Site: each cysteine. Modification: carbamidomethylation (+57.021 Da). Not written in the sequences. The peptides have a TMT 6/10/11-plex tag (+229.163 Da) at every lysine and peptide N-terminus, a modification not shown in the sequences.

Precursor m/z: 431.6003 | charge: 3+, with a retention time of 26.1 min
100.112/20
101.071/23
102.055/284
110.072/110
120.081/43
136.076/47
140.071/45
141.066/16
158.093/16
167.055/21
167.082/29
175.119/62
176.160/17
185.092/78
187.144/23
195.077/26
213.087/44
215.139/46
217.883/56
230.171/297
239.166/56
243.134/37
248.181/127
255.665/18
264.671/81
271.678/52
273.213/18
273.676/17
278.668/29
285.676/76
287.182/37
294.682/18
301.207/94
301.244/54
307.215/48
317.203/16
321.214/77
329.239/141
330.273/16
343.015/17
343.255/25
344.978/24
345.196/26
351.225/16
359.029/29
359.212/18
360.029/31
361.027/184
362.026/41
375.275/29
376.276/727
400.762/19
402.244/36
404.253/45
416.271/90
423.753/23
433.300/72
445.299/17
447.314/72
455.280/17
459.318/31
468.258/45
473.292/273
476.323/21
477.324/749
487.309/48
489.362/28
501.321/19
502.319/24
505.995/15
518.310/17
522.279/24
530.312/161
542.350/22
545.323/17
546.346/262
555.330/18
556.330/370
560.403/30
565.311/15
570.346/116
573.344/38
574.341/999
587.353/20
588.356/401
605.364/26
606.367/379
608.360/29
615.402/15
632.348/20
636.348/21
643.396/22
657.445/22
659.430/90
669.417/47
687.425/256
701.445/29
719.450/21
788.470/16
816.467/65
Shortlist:
- VSGTLETK [99%]
Modifications: only the fixed ones; Chemical formula: C51[13C]8H103N11[15N]2O18; Calculated monoisotopic mass: 1291.7753 Da; Backbone bonds with an ion: 7 of 7; Stretches of unproven order: none
Peak annotations: 376.276 (y1), 477.324 (y2), 239.166 (y2²⁺), 606.367 (y3), 719.450 (y4), 329.239 (b1), 416.271 (b2), 473.292 (b3), 574.341 (b4), 687.425 (b5), 816.467 (b6), 459.318 (y2-H2O), 588.356 (y3-H2O), 294.682 (y3-H2O²⁺), 701.445 (y4-H2O), 351.225 (y4-H2O²⁺), 402.244 (y5-NH3²⁺), 455.280 (b3-H2O), 556.330 (b4-H2O), 669.417 (b5-H2O), 301.244 (a1), 445.299 (a3), 546.346 (a4), 659.430 (a5), 788.470 (a6), 187.144 (int(TL-CO)), 215.139 (int(TL)), 243.134 (int(LE)), 102.055 (E immonium), 230.171 (whole tag)

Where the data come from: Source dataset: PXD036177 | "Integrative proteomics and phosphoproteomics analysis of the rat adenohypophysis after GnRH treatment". Sample from Rattus norvegicus. The sample: material: adenohypophysis; multiplexed conditions: negative control and GnRH (gonadorelin) treated. The peptides come from proteins digested with trypsin. Peptides were fragmented with HCD and the spectra were recorded on Q Exactive HF.